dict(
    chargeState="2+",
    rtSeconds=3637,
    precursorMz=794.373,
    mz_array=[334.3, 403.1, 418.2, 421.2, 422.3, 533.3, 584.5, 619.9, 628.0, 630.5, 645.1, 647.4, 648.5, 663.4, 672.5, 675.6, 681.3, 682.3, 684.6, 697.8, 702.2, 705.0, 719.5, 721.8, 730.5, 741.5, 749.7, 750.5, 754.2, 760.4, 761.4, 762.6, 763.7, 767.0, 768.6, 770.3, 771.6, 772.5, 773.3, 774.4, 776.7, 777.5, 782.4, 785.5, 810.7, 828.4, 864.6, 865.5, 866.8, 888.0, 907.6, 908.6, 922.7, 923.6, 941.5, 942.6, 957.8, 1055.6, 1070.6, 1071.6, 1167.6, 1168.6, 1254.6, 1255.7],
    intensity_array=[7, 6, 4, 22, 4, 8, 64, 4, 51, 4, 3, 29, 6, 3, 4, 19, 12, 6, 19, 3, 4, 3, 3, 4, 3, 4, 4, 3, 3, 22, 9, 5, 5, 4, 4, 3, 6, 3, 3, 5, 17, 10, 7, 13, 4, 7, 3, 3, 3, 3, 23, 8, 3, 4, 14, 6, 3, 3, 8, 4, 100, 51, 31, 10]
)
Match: GYLSPYFINN(deam)QDR
Posterior probability: 0.90
Could also be: GYLSPYFINNQ(deam)DR (prob. 0.10)
Mods: deamidation on N10
Monoisotopic mass: 1586.7365 Da
Matched intensity: 78%
Bonds covered: 9 of 12
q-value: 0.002
Observed mass: 1586.731 Da
Identified fragments (top candidate):
mz,ion
334.3,b3+
418.2,y3+
421.2,b4+
422.3,b4+ M+1
533.3,y4+
584.5,y9++
628.0,y10++
647.4,y5+
648.5,y5+ M+1
663.4,b6-H2O+
675.6,y11-H2O++
681.3,b6+
682.3,b6+ M+1
684.6,y11++
760.4,y6+
761.4,y6+ M+1
785.5,prec-H2O++
828.4,b7+
907.6,y7+
908.6,y7+ M+1
941.5,b8+
942.6,b8+ M+1
1055.6,b9+
1070.6,y8+
1071.6,y8+ M+1
1167.6,y9+
1168.6,y9+ M+1
1254.6,y10+
1255.7,y10+ M+1

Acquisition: Metaproteogenomics of a high-CO2 cold-water geyser groundwater community enriched in Gracilibacteria, sampled over a 12-day time series. Groundwater was sequentially filtered onto 0.2-µm and 0.1-µm filters; metaproteomes were measured for a time series of 0.2-µm filters, pooled size fractions and a bulk 0.1-µm filter to infer Gracilibacteria lifestyle from expressed proteins. Sample details: organism: groundwater microbial community; material: filtered groundwater biomass; setting: high-CO2 cold-water geyser groundwater; extract: SDS protein extract, in-gel tryptic digest. The digestion used trypsin. Data were collected with CID fragmentation on LTQ Orbitrap Elite. Fragment m/z values are accurate only to about 0.5.